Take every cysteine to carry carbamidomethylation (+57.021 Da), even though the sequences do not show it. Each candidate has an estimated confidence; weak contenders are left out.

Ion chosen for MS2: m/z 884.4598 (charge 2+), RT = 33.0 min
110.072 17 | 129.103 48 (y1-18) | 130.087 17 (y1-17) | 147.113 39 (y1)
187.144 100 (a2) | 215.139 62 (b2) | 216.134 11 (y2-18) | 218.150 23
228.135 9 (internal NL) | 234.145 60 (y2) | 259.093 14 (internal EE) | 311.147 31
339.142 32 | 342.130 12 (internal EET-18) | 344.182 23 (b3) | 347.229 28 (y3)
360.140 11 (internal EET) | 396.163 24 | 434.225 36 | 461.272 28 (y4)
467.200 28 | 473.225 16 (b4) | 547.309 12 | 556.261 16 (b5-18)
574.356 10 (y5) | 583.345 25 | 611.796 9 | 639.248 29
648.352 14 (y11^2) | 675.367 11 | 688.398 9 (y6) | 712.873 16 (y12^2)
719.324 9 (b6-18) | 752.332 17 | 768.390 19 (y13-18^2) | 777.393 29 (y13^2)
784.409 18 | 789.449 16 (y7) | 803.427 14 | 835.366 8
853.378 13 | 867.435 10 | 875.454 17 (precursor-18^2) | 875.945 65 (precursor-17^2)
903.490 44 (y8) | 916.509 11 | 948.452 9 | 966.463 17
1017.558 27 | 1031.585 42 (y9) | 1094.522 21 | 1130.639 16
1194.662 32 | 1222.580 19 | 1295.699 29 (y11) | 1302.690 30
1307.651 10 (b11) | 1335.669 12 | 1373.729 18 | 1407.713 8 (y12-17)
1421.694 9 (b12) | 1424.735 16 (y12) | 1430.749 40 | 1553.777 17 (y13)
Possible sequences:
#1 TLEETYKNTNLNLSK | 0.99
Mods: none | Formula: C76H126N20O28 | Theoretical neutral mass: 1766.9050 Da | Mass error: +0.0 ppm | Protein match: Major antigen-like (LOC116302485, A0A6P8ILG1) | Residues: 1190-1204 | Measured neutral mass: 1766.905 Da

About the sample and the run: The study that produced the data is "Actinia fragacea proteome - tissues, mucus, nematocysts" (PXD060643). Species sampled: Actinia fragacea. Sample details: extract: SDT buffer protein extract, trypsin digest. Protease: trypsin. Fragment spectra were generated by HCD and measured on Q Exactive HF.